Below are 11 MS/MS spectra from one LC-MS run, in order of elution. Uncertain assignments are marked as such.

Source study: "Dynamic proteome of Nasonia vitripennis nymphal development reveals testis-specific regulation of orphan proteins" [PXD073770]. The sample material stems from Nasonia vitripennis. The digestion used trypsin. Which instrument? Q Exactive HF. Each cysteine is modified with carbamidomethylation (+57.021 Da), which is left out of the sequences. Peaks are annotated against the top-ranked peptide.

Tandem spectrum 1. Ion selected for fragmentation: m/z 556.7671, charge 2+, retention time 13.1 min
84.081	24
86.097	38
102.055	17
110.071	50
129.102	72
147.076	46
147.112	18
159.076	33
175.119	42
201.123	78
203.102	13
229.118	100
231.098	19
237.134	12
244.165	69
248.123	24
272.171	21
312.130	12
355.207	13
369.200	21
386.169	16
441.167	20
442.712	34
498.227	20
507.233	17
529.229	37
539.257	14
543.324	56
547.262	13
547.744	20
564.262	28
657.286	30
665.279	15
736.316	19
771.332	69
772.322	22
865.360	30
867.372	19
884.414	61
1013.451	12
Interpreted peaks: [(175.12, "y1 +R"), (369.20, "y3 +GH"), (529.23, "y4 +C"), (657.29, "y5 +Q"), (771.33, "y6 +N"), (386.17, "y6++"), (884.41, "y7 +L"), (442.71, "y7++"), (1013.45, "y8 +E"), (507.23, "y8++"), (229.12, "b2 +VE"), (498.23, "y8-H2O++"), (201.12, "a2"), (86.10, "imm L/I"), (102.06, "imm E"), (110.07, "imm H")]
ID: VELNQCGHR
Confidence: near certain
Molecular formula: C44H73N17O15S
Monoisotopic mass: 1111.5193 Da
Species: Nasonia vitripennis
Precursor neutral mass: 1111.520 Da

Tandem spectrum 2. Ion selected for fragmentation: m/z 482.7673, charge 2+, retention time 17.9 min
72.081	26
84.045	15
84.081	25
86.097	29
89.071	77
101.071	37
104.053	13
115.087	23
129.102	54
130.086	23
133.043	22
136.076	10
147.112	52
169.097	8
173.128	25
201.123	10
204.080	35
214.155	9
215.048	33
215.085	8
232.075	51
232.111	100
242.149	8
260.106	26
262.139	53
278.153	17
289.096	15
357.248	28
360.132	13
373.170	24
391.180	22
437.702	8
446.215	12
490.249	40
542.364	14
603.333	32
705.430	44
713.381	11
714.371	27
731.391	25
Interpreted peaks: [(147.11, "y1 +K"), (357.25, "y3 +PL"), (542.36, "y5 +GK"), (705.43, "y6 +Y"), (260.11, "b2 +CV"), (129.10, "y1-H2O"), (130.09, "y1-NH3"), (133.04, "a1"), (232.11, "a2"), (72.08, "imm V"), (84.08, "imm K-NH3"), (86.10, "imm L/I"), (136.08, "imm Y")]
ID: CVYGKPLK
Confidence: near certain
Molecular formula: C44H73N11O11S
Monoisotopic mass: 963.5212 Da
Species: Nasonia vitripennis
Precursor neutral mass: 963.520 Da
Likely also present: ACQIVEDK (2+, m/z 481.73): b2 232.08, y2 262.14, b3 360.13, y3 391.18, y4 490.25, y5 603.33, y6 731.39

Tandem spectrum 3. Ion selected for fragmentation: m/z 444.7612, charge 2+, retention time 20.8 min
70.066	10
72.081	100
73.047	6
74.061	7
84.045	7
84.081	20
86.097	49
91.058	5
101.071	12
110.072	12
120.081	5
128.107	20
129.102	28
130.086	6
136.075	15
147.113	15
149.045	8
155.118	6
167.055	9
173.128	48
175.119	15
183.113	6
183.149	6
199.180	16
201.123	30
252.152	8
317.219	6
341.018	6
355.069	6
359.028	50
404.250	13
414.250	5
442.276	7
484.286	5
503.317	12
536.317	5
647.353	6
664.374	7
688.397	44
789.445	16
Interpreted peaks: [(147.11, "y1 +K"), (317.22, "y3 +GL"), (404.25, "y4 +S"), (503.32, "y5 +V"), (688.40, "y7 +GQ"), (789.45, "y8 +T"), (201.12, "b2 +VT"), (129.10, "y1-H2O"), (130.09, "y1-NH3"), (183.11, "b2-H2O"), (173.13, "a2"), (72.08, "imm V"), (74.06, "imm T"), (84.05, "imm Q-NH3"), (84.08, "imm K-NH3"), (86.10, "imm L/I"), (101.07, "imm Q")]
ID: VTGQVSGLK
Confidence: near certain
Molecular formula: C38H69N11O13
Monoisotopic mass: 887.5076 Da
Species: Nasonia vitripennis
Precursor neutral mass: 887.508 Da

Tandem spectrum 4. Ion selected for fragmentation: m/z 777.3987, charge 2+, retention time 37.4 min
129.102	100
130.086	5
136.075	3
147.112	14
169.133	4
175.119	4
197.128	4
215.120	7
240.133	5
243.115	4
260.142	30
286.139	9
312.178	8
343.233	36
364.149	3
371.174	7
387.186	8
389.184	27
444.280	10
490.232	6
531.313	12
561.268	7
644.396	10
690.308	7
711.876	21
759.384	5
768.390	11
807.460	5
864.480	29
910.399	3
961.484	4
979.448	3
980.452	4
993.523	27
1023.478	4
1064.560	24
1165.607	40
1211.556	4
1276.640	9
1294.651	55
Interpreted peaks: [(147.11, "y1 +K"), (343.23, "y3 +PV"), (444.28, "y4 +T"), (531.31, "y5 +S"), (644.40, "y6 +L"), (807.46, "y7 +Y"), (864.48, "y8 +G"), (993.52, "y9 +E"), (1064.56, "y10 +A"), (1165.61, "y11 +T"), (1294.65, "y12 +E"), (711.88, "y13++ +K"), (260.14, "b2 +MK"), (389.18, "b3 +E"), (490.23, "b4 +T"), (561.27, "b5 +A"), (690.31, "b6 +E"), (910.40, "b8 +GY"), (1023.48, "b9 +L"), (1211.56, "b11 +ST"), (129.10, "y1-H2O"), (130.09, "y1-NH3"), (1276.64, "y12-H2O"), (243.12, "b2-NH3"), (371.17, "b3-H2O"), (768.39, "prec-H2O++"), (169.13, "int(PV-CO)"), (197.13, "int(PV)"), (286.14, "int(STP)"), (136.08, "imm Y")]
ID: MKETAEGYLSTPVK
Confidence: near certain
Molecular formula: C68H112N16O23S
Monoisotopic mass: 1552.7807 Da
Species: Nasonia vitripennis
Precursor neutral mass: 1552.783 Da

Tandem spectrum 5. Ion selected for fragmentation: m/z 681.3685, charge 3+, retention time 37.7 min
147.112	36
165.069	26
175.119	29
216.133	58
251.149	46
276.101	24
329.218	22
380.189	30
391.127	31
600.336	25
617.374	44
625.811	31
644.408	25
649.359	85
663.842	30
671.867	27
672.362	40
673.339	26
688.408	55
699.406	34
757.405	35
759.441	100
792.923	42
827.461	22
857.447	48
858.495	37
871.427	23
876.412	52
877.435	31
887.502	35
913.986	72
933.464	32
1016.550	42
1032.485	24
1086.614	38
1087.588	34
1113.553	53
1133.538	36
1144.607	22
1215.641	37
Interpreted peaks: [(147.11, "y1 +K"), (617.37, "y5"), (688.41, "y6 +A"), (759.44, "y7 +A"), (887.50, "y8 +Q"), (1016.55, "y9 +E"), (1144.61, "y10 +Q"), (1215.64, "y11 +A"), (672.36, "y12++ +Q"), (757.41, "y14++ +AV"), (792.92, "y15++ +A"), (857.45, "y16++ +E"), (913.99, "y17++ +L"), (216.13, "b2 +SK"), (329.22, "b3 +L"), (600.34, "b6 +EAA"), (699.41, "b7 +V"), (827.46, "b8 +Q"), (663.84, "y12-NH3++")]
ID: SKLEAAVQAQEQAASQVRK
Confidence: near certain
Molecular formula: C85H148N28O30
Monoisotopic mass: 2041.0916 Da
Precursor neutral mass: 2041.084 Da

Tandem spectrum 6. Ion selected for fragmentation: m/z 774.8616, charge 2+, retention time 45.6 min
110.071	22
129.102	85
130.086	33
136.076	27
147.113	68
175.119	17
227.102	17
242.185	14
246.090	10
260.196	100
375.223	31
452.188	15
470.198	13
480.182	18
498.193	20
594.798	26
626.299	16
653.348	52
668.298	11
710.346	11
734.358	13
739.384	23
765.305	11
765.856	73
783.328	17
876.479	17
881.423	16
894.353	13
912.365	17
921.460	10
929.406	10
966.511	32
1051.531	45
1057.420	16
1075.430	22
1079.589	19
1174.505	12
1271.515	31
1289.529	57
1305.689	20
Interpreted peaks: [(147.11, "y1 +K"), (260.20, "y2 +I"), (375.22, "y3 +D"), (881.42, "y7"), (1051.53, "y9 +GI"), (594.80, "y10++ +H"), (710.35, "y13++ +GSS"), (498.19, "b5"), (668.30, "b7 +GI"), (783.33, "b8 +D"), (912.37, "b9 +E"), (1075.43, "b10 +Y"), (1174.51, "b11 +V"), (1289.53, "b12 +D"), (129.10, "y1-H2O"), (130.09, "y1-NH3"), (242.19, "y2-H2O"), (480.18, "b5-H2O"), (894.35, "b9-H2O"), (1057.42, "b10-H2O"), (1271.52, "b12-H2O"), (470.20, "a5"), (765.86, "prec-H2O++"), (110.07, "imm H"), (136.08, "imm Y")]
ID: EGSSHGIDEYVDIK
Confidence: near certain
Molecular formula: C66H101N17O26
Monoisotopic mass: 1547.7104 Da
Species: Nasonia vitripennis
Precursor neutral mass: 1547.709 Da

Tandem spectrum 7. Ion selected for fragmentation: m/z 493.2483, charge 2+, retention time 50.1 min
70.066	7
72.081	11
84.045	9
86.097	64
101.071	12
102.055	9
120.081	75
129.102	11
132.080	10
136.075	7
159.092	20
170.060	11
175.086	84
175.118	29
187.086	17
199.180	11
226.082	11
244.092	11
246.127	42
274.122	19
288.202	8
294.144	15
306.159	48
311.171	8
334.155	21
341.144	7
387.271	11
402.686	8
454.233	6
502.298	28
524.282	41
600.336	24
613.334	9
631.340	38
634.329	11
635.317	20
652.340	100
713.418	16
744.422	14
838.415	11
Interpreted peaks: [(175.12, "y1 +R"), (524.28, "y4 +SYV"), (652.34, "y5 +Q"), (838.42, "y6 +W"), (334.16, "b2 +FW"), (634.33, "y5-H2O"), (635.32, "y5-NH3"), (306.16, "a2"), (72.08, "imm V"), (84.05, "imm Q-NH3"), (101.07, "imm Q"), (120.08, "imm F"), (136.08, "imm Y"), (159.09, "imm W")]
ID: FWQSYVR
Confidence: near certain
Molecular formula: C48H64N12O11
Monoisotopic mass: 984.4818 Da
Species: Nasonia vitripennis
Precursor neutral mass: 984.482 Da

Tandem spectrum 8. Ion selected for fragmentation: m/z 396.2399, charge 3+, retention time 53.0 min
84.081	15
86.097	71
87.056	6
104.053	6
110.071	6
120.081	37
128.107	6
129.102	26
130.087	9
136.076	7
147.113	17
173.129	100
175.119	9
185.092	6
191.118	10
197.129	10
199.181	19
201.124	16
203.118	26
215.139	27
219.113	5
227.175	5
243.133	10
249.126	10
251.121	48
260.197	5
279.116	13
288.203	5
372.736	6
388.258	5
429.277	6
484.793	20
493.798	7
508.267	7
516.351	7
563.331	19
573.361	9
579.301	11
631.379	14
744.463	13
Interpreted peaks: [(147.11, "y1 +K"), (388.26, "y3 +LQ"), (516.35, "y4 +K"), (631.38, "y5 +D"), (744.46, "y6 +L"), (372.74, "y6++"), (429.28, "y7++ +L"), (493.80, "y8++ +E"), (201.12, "b2 +SI"), (129.10, "y1-H2O"), (130.09, "y1-NH3"), (484.79, "y8-H2O++"), (173.13, "a2"), (199.18, "int(LL-CO)"), (215.14, "int(IE-CO)"), (227.18, "int(LL)"), (243.13, "int(IE)"), (84.08, "imm K-NH3"), (86.10, "imm L/I")]
ID: SIELLDKLQK
Confidence: near certain
Molecular formula: C53H95N13O17
Monoisotopic mass: 1185.6969 Da
Precursor neutral mass: 1185.698 Da

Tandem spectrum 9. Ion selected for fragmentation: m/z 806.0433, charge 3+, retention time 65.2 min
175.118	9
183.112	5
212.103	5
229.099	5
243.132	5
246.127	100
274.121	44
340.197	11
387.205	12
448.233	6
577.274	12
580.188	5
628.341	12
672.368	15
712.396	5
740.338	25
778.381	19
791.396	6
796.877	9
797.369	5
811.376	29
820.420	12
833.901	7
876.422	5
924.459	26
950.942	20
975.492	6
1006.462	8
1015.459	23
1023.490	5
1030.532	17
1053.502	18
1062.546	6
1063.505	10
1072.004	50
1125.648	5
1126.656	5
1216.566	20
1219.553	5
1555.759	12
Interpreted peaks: [(175.12, "y1 +R"), (448.23, "y3 +CL"), (577.27, "y4 +E"), (740.34, "y5 +Y"), (811.38, "y6 +A"), (924.46, "y7 +L"), (1053.50, "y8 +E"), (1216.57, "y9 +Y"), (1555.76, "y12 +PNK"), (778.38, "y12++"), (950.94, "y15++ +SEE"), (1015.46, "y16++ +E"), (1072.00, "y17++ +L"), (274.12, "b2 +CI"), (387.21, "b3 +L"), (833.90, "y13-H2O++"), (1006.46, "y16-H2O++"), (246.13, "a2"), (212.10, "int(PN)"), (243.13, "int(LE)"), (340.20, "int(PNK)")]
ID: CILESEEPNKYELAYECLR
Confidence: near certain
Molecular formula: C104H162N26O36S2
Monoisotopic mass: 2415.1086 Da
Species: Nasonia vitripennis
Precursor neutral mass: 2415.108 Da

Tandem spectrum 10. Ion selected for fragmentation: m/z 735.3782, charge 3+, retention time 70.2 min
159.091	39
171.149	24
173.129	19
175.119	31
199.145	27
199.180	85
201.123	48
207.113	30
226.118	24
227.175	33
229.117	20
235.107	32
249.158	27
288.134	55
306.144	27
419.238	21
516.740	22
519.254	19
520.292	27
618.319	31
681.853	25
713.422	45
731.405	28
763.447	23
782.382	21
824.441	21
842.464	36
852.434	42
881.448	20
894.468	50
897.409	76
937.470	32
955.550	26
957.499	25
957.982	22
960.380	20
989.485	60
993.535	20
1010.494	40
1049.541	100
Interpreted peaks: [(881.45, "y15++"), (989.49, "y17++ +TD"), (227.18, "b2 +LL"), (199.18, "a2")]
ID: LLTDDYGKHLM(ox)GVEDLLQK
Confidence: toss-up
Precursor neutral mass: 2203.113 Da

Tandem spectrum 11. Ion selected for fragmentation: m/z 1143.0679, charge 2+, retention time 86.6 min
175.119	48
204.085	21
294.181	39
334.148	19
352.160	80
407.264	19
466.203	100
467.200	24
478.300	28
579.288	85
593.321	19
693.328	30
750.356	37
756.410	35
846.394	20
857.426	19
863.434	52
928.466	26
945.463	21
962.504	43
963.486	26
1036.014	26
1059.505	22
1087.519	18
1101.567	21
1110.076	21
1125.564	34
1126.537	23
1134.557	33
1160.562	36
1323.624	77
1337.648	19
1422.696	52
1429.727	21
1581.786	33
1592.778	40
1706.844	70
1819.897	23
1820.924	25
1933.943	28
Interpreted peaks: [(294.18, "y2 +FK"), (407.26, "y3 +L"), (478.30, "y4 +A"), (593.32, "y5 +D"), (857.43, "y7 +TY"), (928.47, "y8 +A"), (1059.51, "y9 +M"), (1160.56, "y10 +T"), (1323.62, "y11 +Y"), (1422.70, "y12 +V"), (1592.78, "y14 +GL"), (1706.84, "y15 +N"), (1819.90, "y16 +I"), (1933.94, "y17 +N"), (1036.01, "y18++ +H"), (352.16, "b3 +DVH"), (466.20, "b4 +N"), (579.29, "b5 +I"), (693.33, "b6 +N"), (750.36, "b7 +G"), (863.43, "b8 +L"), (962.50, "b9 +V"), (1125.56, "b10 +Y"), (334.15, "b3-H2O"), (846.39, "b8-NH3"), (945.46, "b9-NH3"), (1134.56, "prec-NH3++")]
ID: DVHNINGLVYTMATYDALFK
Confidence: near certain
Molecular formula: C104H157N25O31S
Monoisotopic mass: 2284.1198 Da
Species: Nasonia vitripennis
Precursor neutral mass: 2284.121 Da